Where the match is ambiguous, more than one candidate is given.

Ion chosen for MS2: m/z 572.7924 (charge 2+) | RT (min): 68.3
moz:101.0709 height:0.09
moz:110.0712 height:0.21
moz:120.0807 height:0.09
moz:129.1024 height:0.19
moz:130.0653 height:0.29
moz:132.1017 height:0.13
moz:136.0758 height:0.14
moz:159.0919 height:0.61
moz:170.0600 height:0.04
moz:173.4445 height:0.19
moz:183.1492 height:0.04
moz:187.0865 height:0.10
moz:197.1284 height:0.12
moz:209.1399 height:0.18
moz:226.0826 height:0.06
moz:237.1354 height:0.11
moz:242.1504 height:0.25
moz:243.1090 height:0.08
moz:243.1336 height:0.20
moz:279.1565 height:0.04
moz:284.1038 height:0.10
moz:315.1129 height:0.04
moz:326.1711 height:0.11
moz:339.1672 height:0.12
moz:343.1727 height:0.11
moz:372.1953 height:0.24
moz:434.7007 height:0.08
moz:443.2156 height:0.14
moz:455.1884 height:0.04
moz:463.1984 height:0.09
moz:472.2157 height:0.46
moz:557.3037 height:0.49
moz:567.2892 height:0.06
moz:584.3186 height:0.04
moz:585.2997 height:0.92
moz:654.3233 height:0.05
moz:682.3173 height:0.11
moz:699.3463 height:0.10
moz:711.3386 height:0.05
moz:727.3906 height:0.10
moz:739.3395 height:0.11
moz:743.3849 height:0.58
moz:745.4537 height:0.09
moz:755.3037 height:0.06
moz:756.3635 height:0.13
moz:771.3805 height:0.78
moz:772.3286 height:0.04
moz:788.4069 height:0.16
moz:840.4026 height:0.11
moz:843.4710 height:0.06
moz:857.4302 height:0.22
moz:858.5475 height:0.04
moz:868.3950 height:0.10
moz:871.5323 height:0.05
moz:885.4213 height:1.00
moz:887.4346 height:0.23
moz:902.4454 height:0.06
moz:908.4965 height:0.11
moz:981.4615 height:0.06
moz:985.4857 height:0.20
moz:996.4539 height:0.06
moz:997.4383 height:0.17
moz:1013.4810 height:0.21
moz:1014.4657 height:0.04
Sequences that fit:
1. GEREIWNQI	99%
Calculated monoisotopic mass: 1143.5673 Da
Precursor error: +2.6 ppm
Intensity explained: 60%
Backbone bonds with an ion: 6 of 8
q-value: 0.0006
Protein: CYFIP-related Rac1 interactor A (CYRIA, Q9H0Q0)
Species: Homo sapiens
Stretches of unproven order: G1-R3
Ions assigned:
132.1017 → y1
343.1727 → b3
472.2157 → b4
585.2997 → b5
771.3805 → b6
885.4213 → b7
443.2156 → b7++
1013.4810 → b8
242.1504 → y2-H2O
243.1336 → y2-NH3
455.1884 → b4-NH3
567.2892 → b5-H2O
868.3950 → b7-NH3
434.7007 → b7-NH3++
996.4539 → b8-NH3
557.3037 → a5
743.3849 → a6
857.4302 → a7
985.4857 → a8
243.1090 → internal-NQ
101.0709 → imm(Q)
159.0919 → imm(W)

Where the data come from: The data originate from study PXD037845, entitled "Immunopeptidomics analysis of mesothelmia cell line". This sample is of Homo sapiens origin. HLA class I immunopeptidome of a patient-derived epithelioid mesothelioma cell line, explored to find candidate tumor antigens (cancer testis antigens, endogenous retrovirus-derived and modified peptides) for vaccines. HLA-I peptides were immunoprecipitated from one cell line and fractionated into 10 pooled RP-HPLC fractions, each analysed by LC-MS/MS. Protease treatment was omitted before the peptides were measured. Instrument of acquisition: Orbitrap Fusion.